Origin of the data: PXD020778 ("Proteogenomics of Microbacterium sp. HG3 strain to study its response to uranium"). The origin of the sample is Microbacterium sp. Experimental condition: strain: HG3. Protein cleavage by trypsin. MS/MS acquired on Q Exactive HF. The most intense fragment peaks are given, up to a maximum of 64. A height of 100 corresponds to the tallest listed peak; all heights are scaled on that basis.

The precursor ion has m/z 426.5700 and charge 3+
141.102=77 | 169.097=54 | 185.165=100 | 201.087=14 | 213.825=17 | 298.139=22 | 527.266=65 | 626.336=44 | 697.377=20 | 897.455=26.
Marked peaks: 185.165 -> a2, 141.102 -> PA-CO internal, 527.266 -> y5, 169.097 -> PA internal, 626.336 -> y6, 897.455 -> y9, 298.139 -> PAE internal, 697.377 -> y7, 201.087 -> AE internal
Best match: LVPAEAAVSAHGR (90%)
PTMs: none
Monoisotopic mass: 1276.6888 Da
Precursor mass error: -0.5 ppm
Share of listed intensity explained: 96%
Residues the ladder does not order: L1-A4, E5-A6, S9-R13